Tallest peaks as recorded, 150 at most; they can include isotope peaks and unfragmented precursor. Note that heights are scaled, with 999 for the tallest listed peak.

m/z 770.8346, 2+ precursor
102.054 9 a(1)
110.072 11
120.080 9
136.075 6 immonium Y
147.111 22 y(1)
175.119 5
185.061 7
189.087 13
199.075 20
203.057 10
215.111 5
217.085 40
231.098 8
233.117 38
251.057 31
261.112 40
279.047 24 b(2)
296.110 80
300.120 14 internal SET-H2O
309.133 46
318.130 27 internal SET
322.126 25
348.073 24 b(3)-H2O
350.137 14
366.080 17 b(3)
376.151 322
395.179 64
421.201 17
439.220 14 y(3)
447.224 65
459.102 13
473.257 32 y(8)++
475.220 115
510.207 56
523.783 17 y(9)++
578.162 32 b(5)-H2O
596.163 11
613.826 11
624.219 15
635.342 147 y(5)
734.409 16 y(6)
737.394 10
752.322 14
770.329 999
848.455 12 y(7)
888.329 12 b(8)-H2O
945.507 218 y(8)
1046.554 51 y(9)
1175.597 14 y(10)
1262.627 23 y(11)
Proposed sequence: EC[Methylthio]SETPNVPVEYK (99%)
Modifications: methylthio (MMTS) blocking on C2; Precursor mass error: -2.5 ppm; Matched intensity: 26%; Taxon: Heligmosomoides polygyrus; Neutral mass: 1539.655 Da; Order not fixed by the main ion series: E1-C2, P9-V10, E11-Y12

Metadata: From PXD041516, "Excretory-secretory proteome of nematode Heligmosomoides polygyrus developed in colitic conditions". The sample originates from Heligmosomoides polygyrus bakeri. The study compares the excretory-secretory proteins of Heligmosomoides polygyrus bakeri fourth-stage larvae, males and females, that developed in mice with dextran sulphate sodium-induced colitis or in untreated control mice. Larvae were collected six days after infection, cultured by sex, and their secreted proteins identified by LC-MS/MS. Sample conditions: material: excretory-secretory products; time: L4 stage (6 days post infection). Enzymatic digestion was performed using trypsin. The instrument in this experiment was LTQ Orbitrap Elite.